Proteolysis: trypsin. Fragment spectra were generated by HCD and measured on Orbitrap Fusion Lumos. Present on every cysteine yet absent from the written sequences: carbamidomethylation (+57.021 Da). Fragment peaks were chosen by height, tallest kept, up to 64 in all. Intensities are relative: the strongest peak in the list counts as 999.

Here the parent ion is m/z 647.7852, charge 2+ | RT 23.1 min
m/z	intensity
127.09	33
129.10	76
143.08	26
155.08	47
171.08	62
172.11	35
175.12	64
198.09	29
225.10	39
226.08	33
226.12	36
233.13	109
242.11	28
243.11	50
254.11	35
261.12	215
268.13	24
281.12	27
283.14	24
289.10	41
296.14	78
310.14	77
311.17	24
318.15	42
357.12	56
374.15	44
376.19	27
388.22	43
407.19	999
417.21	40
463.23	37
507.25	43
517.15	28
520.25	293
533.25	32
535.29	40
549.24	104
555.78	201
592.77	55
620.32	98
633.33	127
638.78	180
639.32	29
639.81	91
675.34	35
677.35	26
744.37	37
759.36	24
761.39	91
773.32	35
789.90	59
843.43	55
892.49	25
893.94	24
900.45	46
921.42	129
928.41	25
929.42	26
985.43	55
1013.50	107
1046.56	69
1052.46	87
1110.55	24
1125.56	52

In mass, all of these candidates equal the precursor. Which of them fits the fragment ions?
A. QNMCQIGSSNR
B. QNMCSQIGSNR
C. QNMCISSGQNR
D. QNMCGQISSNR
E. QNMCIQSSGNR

Pick A, QNMCQIGSSNR. Number of matched b and y ions: 10 for A, 7 for B, 7 for C, 8 for D and 7 for E.

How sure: confident, 99%
What each peak is:
y1: 175.12
b2-H2O: 225.10
b2-NH3: 226.08
b2: 243.11
b3-NH3: 357.12
b3: 374.15
y3: 376.19
y4: 463.23
b4-NH3: 517.15
y5: 520.25
y6: 633.33
precursor-H2O++: 638.78
y7-NH3: 744.37
y7: 761.39
y8: 921.42
y9: 1052.46